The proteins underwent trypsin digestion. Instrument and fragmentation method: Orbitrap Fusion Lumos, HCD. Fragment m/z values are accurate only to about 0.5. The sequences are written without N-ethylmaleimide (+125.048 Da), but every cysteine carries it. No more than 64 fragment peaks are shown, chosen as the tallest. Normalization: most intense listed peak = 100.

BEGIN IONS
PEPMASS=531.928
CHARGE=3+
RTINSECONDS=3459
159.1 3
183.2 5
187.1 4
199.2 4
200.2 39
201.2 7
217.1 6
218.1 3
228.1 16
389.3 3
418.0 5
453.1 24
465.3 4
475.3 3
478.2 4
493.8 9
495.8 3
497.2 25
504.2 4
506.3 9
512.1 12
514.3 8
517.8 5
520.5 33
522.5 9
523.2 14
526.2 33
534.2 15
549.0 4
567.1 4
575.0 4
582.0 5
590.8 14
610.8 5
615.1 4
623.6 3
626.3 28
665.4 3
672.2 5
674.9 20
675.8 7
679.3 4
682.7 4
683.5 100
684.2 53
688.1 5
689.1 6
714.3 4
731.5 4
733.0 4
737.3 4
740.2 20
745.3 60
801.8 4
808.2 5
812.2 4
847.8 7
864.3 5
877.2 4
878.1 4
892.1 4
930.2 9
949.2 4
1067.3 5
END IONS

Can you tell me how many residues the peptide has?
It has 14 residues.

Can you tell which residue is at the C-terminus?
The residue is lysine (K).

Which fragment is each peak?
478.2: y4
714.3: y6
534.2: y9 2+
590.8: y10 2+
626.3: y11 2+
683.5: y12 2+
740.2: y13 2+
228.1: b2
674.9: y12-H2O 2+
200.2: a2 or y2-H2O
526.2: precursor-H2O 3+

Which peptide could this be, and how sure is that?
NLDAIHDTVHEMAK (prob. 99%)

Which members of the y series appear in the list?
y4, y6, y9, y10, y11, y12 and y13.

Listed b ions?
b2.

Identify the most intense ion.
The ion y12 2+ gives the peak at m/z 683.5; it corresponds to the last 12 residues (DAIHDTVHEMAK), charge 2+.